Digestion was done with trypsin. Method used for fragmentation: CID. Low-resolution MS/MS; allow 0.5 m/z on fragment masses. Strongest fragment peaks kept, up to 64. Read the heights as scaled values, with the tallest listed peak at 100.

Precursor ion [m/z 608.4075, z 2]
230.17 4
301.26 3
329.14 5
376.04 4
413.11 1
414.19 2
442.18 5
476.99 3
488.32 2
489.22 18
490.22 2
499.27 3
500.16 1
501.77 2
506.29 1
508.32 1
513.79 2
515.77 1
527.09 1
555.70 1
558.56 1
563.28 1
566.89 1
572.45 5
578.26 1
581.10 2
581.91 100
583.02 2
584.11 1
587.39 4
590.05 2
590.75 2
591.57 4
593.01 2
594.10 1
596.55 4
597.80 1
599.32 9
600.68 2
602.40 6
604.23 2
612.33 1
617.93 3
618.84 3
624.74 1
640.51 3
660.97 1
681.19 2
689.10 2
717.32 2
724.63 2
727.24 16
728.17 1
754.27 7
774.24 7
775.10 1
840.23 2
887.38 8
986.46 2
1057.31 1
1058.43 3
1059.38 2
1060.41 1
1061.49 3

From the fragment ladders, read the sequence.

The precursor at m/z 608.4075, charge 2+, has a neutral mass of 1214.800 Da.

Reading the y ions from the C-terminus, with water plus a proton (19.018) as the start:
y1 376.04: +357.02 = K(+229.16)
y2 489.22: +113.18 = L/I
y 774.24: +285.02 = maybe E + R, or V + W; order not shown
y 887.38: +113.14 = L/I
Interval from the last y ion to the full peptide (MH+): 328.43 = V with the terminal +229.16

Reading the b ions from the N-terminus, with a proton (1.007) as the start:
b1 329.14: +328.13 = V with the terminal +229.16
b2 442.18: +113.04 = L/I
b3 499.27: +57.09 = G
b5 727.24: +227.97 = maybe D + L/I, or E + V, or M + P, or N + N; order not shown
From the end of the b ladder to the whole peptide (MH+, less water): 470.56 = maybe K(+229.16) + L/I; order not shown

The steps fix [+229.1629]-VLG<227.97>LK[+229.1629], where a mass stands for residues that they leave open. L stands for leucine or isoleucine, which have the same mass.

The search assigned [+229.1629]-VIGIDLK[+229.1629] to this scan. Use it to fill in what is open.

ID accounts for the 227.97 gap (calc. 228.111).
Calculated mass 1214.800 Da; observed 1214.800 Da.

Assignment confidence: 99%
Marked peaks:
  301.26 a1
  329.14 b1
  376.04 y1
  442.18 b2
  489.22 y2
  490.22 y2 M+1
  499.27 b3
  500.16 b3 M+1
  599.32 p-18(2+)
  727.24 b5
  728.17 b5 M+1
  774.24 y5
  775.10 y5 M+1
  887.38 y6